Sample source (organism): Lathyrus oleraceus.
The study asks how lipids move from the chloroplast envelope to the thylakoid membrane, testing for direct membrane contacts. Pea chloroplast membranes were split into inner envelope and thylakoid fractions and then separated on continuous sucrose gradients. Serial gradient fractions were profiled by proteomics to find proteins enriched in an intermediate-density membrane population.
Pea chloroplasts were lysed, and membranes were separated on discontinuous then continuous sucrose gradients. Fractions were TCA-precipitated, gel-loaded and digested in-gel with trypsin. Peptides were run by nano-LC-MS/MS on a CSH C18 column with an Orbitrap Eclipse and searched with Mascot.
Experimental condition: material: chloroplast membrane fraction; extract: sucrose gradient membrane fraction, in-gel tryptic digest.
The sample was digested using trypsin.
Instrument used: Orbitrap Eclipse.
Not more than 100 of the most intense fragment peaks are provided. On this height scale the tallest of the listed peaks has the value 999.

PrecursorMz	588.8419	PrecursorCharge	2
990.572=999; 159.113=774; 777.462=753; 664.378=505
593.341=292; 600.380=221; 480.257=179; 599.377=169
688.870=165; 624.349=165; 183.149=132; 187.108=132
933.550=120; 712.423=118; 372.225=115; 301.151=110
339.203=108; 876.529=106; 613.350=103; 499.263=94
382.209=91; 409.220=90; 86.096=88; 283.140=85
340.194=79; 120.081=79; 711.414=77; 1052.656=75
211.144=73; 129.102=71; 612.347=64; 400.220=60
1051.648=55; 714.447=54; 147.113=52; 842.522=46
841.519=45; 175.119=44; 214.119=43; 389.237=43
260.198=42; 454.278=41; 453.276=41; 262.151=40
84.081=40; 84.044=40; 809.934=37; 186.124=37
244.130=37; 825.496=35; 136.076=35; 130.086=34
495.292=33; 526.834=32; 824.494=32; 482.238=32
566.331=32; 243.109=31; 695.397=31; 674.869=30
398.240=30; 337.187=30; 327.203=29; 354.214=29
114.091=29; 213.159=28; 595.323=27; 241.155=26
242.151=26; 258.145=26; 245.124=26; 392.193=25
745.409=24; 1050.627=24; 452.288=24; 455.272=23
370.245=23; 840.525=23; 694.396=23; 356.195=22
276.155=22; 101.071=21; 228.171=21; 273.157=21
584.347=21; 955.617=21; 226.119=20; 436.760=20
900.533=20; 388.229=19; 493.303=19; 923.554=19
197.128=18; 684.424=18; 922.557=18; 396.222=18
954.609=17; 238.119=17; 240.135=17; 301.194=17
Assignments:
175.119  y1
262.151  y2
409.220  y3
480.257  y4
593.341  y5
664.378  y6
777.462  y7
389.237  y7^2
876.529  y8
933.550  y9
990.572  y10
187.108  b2
244.130  b3
301.151  b4
400.220  b5
584.347  b7
245.124  y2-17
392.193  y3-17
226.119  b3-18
283.140  b4-18
382.209  b5-18
495.292  b6-18
566.331  b7-18
159.113  a2
273.157  a4
372.225  a5
213.159  internal VL
214.119  internal VGG
327.203  internal GGVL
86.096  Imm-L/I
120.081  Imm-F
Proposed peptide: SVGGVLALAFSR (near certain, 99%)
Modifications: none | Monoisotopic mass: 1175.6663 Da | Precursor neutral mass: 1175.669 Da
Probably co-isolated: KQNQLVPLQIPLELK (3+), giving y1 147.113, y2 260.198, b4 499.263, y5 599.377, b5 612.347, b6 711.414, y7 840.525